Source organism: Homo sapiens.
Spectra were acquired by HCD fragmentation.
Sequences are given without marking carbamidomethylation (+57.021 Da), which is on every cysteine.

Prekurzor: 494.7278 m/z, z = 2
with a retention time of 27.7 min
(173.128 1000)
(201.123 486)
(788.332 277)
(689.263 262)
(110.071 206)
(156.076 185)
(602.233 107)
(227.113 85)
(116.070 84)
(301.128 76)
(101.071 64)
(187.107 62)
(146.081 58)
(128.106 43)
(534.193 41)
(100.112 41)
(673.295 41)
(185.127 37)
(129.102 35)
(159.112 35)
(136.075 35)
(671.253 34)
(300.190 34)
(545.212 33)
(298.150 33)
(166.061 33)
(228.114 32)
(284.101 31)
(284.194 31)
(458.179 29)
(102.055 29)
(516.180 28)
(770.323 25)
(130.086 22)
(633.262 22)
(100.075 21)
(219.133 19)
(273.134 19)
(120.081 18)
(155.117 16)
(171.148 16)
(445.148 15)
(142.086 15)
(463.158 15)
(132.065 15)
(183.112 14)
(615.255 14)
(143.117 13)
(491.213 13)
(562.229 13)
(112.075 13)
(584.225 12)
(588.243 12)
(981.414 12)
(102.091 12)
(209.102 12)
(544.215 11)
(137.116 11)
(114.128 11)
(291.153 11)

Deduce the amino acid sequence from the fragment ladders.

Precursor at m/z 494.7278 and 2+, hence neutral mass 987.441 Da.

Start at 19.018 (water plus a proton) and follow the y series from the C-terminus:
y1 156.076: +137.058 = H
y2 227.113: +71.037 = A
y3 298.150: +71.037 = A
y4 458.179: +160.029 = C(+57.02)
y5 545.212: +87.033 = S
y6 602.233: +57.021 = G
y7 689.263: +87.030 = S
y8 788.332: +99.069 = V
Taking the last y ion from MH+ leaves 200.12 = possibly L/I + S, or T + V (order not shown)

From a start of one proton (1.007), the b ions read from the N-terminal end:
b2 201.123: +200.116 = possibly L/I + S, or T + V (order not shown)
b3 300.190: +99.067 = V

Combined: [200.116]VSGSCAAH. These steps give only the mass of each gap.

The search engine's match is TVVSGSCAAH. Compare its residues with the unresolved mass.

200.116 Da is TV, whose residues add up to 200.116.
Its calculated mass is 987.444 Da, and the precursor gives 987.441.

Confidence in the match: 99%
Fragment ions: 110.071 imm. H, 156.076 y_1, 159.112 int. VS-CO, 173.128 a_2, 183.112 b_2-H2O, 187.107 int. VS, 201.123 b_2, 209.102 y_2-H2O, 227.113 y_2, 298.150 y_3, 300.190 b_3, 458.179 y_4, 545.212 y_5, 584.225 y_6-H2O, 602.233 y_6, 671.253 y_7-H2O, 673.295 b_7-H2O, 689.263 y_7, 770.323 y_8-H2O, 788.332 y_8